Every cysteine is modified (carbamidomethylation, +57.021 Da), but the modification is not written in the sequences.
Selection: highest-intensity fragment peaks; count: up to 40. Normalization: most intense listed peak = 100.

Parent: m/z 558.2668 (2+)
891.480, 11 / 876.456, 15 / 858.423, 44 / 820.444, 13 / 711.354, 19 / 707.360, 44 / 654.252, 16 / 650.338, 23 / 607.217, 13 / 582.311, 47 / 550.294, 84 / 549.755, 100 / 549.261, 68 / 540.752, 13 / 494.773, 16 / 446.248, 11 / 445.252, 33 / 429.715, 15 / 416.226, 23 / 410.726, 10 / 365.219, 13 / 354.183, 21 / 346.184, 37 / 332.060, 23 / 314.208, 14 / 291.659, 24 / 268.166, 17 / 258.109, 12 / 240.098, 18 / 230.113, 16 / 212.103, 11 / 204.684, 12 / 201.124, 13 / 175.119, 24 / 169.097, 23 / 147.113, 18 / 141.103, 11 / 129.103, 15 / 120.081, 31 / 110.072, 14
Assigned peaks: [(175.119, "y1"), (346.184, "y3"), (445.252, "y4"), (582.311, "y5"), (291.659, "y5++"), (711.354, "y6"), (858.423, "y7"), (429.715, "y7++"), (258.109, "b2"), (240.098, "b2-H2O"), (654.252, "b5-NH3"), (230.113, "a2"), (549.261, "precursor-H2O++"), (549.755, "precursor-NH3++"), (110.072, "immonium H"), (120.081, "immonium F")]
Top hit: QEFEHVNGR
Certainty: very strong
Other candidates: -
PTMs: none
Chemical formula: C47H70N16O16
Share of listed intensity explained: 53%
Bonds covered: 6 of 8
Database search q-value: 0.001
Protein match: Chromodomain-helicase-DNA-binding protein 4 (CHD4, Q14839)
Position in protein: 1507-1515
Protein's organism: Homo sapiens
Measured neutral mass: 1114.519 Da
Order not fixed by the main ion series: Q1-E2, N7-G8

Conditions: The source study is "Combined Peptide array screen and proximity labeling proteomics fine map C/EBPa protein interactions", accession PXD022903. Source organism: Homo sapiens. Sample conditions: strain: NB4; material: cells; extract: neutravidin pulldown of biotinylated proteins; method: BioID, label-free DDA, Q Exactive HF-X. The digesting enzyme was trypsin. The peptide ions were fragmented by HCD.